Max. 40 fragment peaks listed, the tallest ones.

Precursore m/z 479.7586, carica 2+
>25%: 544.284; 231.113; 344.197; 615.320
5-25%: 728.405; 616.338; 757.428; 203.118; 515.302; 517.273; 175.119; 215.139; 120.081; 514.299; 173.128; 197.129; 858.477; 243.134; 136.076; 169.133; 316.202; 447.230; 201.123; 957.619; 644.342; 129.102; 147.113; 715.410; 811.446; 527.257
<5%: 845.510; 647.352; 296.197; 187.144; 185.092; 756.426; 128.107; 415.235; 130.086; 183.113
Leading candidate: [+26.0157]-FGLAPSANR, likely
Annotation:
- 120.081: imm. F
- 175.119: y1
- 185.092: internal PS
- 203.118: a2
- 231.113: b2
- 316.202: a3
- 344.197: b3
- 415.235: b4
- 447.230: y4
- 527.257: y5-NH3
- 544.284: y5
- 615.320: y6
- 728.405: y7

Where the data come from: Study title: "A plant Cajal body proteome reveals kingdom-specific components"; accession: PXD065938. The analysed material came from Nicotiana benthamiana. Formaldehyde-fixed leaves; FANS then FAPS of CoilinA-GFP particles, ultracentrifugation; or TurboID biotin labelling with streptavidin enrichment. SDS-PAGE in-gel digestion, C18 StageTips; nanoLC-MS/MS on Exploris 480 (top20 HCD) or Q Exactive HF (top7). Experimental condition: material: leaf nuclear fractions and isolated Cajal bodies; extract: fluorescence-activated sorted nuclei and particles, crosslink reversed; method: label-free, Orbitrap Exploris 480, top20 HCD; pooled peak list. Enzymatic digestion was performed using trypsin. Note that fragments of known charge are reported as if singly charged.